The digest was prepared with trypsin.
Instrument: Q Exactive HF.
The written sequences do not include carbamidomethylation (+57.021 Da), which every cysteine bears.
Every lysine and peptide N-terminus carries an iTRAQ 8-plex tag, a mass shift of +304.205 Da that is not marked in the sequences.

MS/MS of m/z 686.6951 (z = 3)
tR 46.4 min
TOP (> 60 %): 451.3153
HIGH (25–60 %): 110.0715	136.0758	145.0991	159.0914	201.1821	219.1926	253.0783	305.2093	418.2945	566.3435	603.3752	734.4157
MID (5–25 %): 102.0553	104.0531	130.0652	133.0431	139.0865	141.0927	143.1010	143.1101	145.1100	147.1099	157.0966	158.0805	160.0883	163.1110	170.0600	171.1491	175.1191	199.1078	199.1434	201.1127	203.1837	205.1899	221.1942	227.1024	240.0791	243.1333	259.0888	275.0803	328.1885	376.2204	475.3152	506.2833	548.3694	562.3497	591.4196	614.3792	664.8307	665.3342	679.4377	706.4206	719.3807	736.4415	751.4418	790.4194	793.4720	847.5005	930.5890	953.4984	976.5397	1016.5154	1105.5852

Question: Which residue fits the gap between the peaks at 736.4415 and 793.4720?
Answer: The interval measures 57.0305 and matches glycine (G), residue mass 57.0215.

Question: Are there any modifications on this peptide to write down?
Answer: Modifications to report: none.

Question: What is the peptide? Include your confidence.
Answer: LGQMIEECGGLDK
Assignment confidence: 0.99

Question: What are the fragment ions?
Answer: y1 451.3153; y2 566.3435; y4 736.4415; y5 793.4720; y6 953.4984; b1 418.2945; b2 475.3152; b3 603.3752; b4 734.4157; b5 847.5005; b6 976.5397; b7 1105.5852; a4 706.4206; int CGG 275.0803; immonium E 102.0553; immonium M 104.0531; immonium C(cam) 133.0431; cleaved tag 305.2093